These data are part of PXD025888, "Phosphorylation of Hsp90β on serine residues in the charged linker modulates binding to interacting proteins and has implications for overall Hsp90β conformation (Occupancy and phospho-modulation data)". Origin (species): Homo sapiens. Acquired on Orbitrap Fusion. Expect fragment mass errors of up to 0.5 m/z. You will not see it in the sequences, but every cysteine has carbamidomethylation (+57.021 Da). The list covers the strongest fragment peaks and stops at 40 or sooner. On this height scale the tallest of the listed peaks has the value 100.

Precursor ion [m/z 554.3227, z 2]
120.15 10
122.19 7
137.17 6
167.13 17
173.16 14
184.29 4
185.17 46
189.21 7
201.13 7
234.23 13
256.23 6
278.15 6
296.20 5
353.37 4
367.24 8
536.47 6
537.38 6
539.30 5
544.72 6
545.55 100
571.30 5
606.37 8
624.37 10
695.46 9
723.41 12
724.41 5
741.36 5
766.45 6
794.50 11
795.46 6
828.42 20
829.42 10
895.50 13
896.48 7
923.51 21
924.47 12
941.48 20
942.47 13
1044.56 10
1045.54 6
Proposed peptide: R[+10.0083]ISAVSVAER[+10.0083]
Estimated confidence: 0.99
Other possibilities: -
Modifications: a heavy SILAC label on R1 and a heavy SILAC label on R10
Monoisotopic mass: 1106.6311 Da
Explained intensity: 70%
Bonds covered: 8 of 9
Taxon: Homo sapiens
What each peak is: y1-H2O 167.13; y1 185.17; y2-H2O 296.20; b5 537.38; precursor-H2O²⁺ 545.55; y5 571.30; b6-H2O 606.37; b6 624.37; a7 695.46; b7 723.41; y7 741.36; a8 766.45; b8 794.50; b8 13C 795.46; y8 828.42; y8 13C 829.42; a9 895.50; b9 923.51; y9 941.48; y9 13C 942.47